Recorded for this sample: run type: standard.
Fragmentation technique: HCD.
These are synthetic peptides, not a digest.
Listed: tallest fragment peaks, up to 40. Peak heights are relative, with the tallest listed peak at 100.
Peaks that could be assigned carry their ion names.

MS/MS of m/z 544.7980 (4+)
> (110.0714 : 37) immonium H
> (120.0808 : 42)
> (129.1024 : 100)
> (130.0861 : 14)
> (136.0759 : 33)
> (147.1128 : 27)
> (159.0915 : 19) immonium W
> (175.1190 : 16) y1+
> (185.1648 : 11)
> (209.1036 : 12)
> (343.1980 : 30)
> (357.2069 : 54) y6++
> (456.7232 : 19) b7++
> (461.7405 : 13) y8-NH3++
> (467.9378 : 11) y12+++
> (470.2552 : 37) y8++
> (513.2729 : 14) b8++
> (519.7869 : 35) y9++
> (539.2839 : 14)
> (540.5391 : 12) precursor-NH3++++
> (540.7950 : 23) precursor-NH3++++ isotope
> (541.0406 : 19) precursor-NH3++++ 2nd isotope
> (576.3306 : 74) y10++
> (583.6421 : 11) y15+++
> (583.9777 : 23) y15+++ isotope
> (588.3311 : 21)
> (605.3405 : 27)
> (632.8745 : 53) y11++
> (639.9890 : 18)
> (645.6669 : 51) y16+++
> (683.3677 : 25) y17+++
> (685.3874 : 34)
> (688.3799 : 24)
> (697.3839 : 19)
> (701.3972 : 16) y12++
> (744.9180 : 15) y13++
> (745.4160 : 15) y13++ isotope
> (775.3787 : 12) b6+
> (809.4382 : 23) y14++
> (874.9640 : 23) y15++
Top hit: KLWMESHLIVPETRPSPR
Confidence: 99%
Modified residues: none
Chemical formula: C98H158N28O26S
Explained intensity: 60%
Backbone bonds with an ion: 12 of 17
Order not shown by the fragments: P11-E12, T13-P17